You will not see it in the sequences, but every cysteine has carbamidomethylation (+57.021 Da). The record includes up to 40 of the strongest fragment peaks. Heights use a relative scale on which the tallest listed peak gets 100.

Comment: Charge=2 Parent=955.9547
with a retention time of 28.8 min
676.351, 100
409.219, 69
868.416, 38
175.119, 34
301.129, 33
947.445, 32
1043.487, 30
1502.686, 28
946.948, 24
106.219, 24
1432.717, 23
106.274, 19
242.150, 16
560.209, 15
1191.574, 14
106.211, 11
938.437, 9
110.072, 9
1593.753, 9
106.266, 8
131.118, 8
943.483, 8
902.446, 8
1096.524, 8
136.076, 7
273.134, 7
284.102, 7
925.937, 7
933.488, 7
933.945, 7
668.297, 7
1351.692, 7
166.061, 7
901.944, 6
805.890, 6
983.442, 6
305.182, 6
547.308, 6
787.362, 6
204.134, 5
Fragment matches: 110.072 -> immonium H; 136.076 -> immonium Y; 175.119 -> y1; 273.134 -> a2; 301.129 -> b2; 409.219 -> y3; 560.209 -> b5; 668.297 -> y6; 676.351 -> y12^2; 787.362 -> b15^2; 805.890 -> y15^2; 868.416 -> y8; 946.948 -> precursor-H2O^2; 947.445 -> precursor-NH3^2; 983.442 -> y9; 1043.487 -> b9; 1096.524 -> y10; 1351.692 -> y12; 1502.686 -> b14; 1593.753 -> y15-NH3
Proposed peptides:
* YHSGDVRLDTVGSDAYR	0.99
PTMs: none | Formula: C81H123N25O29 | Calculated monoisotopic mass: 1909.8919 Da | Intensity explained: 70%

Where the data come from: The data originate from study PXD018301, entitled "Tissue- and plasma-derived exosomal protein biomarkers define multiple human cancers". Organisms in this study: Homo sapiens and Mus musculus. The study profiles the proteome of exosomes and exomeres from cancer cell lines, tissue explants, plasma and other bodily fluids to find pan-exosome markers and cancer-specific exosomal protein biomarkers. The enzyme used for digestion was trypsin. Ion dissociation was performed by HCD.